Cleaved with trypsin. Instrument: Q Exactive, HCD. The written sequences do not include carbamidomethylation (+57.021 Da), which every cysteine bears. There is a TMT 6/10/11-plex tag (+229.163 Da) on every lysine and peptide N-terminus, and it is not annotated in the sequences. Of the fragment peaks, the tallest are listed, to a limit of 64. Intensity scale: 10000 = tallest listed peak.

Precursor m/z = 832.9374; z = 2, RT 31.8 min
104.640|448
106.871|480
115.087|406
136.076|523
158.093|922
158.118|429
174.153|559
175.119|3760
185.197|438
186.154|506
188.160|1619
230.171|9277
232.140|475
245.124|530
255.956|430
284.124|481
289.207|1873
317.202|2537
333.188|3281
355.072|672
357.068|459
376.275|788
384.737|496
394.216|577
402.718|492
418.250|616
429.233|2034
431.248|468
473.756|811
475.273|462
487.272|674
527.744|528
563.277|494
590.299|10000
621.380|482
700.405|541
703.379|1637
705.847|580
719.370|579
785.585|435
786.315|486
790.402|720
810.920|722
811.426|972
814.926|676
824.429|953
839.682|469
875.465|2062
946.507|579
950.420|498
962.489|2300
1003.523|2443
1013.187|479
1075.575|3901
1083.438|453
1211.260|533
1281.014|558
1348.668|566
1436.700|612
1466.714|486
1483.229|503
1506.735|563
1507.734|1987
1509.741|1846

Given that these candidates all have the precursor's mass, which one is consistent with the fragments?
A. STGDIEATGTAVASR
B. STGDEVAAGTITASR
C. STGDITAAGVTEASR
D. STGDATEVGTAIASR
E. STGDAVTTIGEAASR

The answer is C, STGDITAAGVTEASR.

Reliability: 99%
Annotated peaks:
m/z 158.093: y1-NH3
m/z 175.119: y1
m/z 230.171: intact tag
m/z 245.124: y2-NH3
m/z 289.207: a1
m/z 317.202: b1
m/z 333.188: y3
m/z 418.250: b2
m/z 475.273: b3
m/z 563.277: y5
m/z 590.299: b4
m/z 703.379: b5
m/z 719.370: y7
m/z 790.402: y8
m/z 824.429: precursor-NH3²⁺
m/z 875.465: b7
m/z 946.507: b8
m/z 962.489: y10
m/z 1003.523: b9
m/z 1075.575: y11
m/z 1348.668: y14